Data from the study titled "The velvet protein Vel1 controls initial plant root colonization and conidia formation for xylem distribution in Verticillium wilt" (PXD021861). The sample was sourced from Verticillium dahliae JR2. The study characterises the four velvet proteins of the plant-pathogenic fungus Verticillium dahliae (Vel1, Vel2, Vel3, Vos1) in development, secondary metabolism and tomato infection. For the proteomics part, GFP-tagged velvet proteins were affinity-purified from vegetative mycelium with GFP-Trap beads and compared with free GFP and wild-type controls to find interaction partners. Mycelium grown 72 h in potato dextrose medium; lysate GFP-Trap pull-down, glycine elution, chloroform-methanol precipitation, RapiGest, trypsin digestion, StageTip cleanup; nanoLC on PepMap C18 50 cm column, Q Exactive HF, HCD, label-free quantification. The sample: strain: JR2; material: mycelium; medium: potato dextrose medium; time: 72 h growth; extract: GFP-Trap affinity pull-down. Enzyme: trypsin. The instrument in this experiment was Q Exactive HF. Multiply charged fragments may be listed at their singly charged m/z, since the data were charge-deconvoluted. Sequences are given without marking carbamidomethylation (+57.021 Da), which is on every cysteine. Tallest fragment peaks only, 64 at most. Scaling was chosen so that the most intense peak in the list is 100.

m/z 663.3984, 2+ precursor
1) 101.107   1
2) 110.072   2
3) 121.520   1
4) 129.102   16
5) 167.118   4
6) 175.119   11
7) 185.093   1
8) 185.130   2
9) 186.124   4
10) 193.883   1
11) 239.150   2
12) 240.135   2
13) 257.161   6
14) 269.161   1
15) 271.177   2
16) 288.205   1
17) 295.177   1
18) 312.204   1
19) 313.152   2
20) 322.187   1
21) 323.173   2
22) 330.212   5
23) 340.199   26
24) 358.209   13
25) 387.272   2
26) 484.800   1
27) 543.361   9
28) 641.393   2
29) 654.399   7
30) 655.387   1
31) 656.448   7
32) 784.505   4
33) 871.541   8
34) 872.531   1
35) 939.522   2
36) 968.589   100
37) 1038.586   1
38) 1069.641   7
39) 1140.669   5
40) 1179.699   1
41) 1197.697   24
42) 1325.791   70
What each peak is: y9 = 968.589 | p = 1325.791 | b4-H2O = 340.199 | y12 = 1197.697 | b4 = 358.209 | y1 = 175.119 | y5 = 543.361 | y8 = 871.541 | y10 = 1069.641 | p-H2O++ = 654.399 | y6 = 656.448 | b3 = 257.161 | y11 = 1140.669 | a4 = 330.212 | y7 = 784.505 | b2 = 186.124 | y3 = 387.272 | b3-H2O = 239.150 | y2-NH3 = 271.177 | b10 = 939.522 | b3-NH3 = 240.135 | internal-PSQ = 313.152 | y9++ = 484.800 | y2 = 288.205 | a1 = 101.107 | internal-PS = 185.093
Best candidate: KGATPSQIGVVLR
Estimated confidence: secure
Calculated monoisotopic mass: 1324.7827 Da | Explained intensity: 89% | Cleavages seen: 11 of 12 | From protein: Small ribosomal subunit protein uS15 N-terminal domain-containing protein (BJF96_g7501, A0A2J8EFI2) | Neutral mass: 1324.782 Da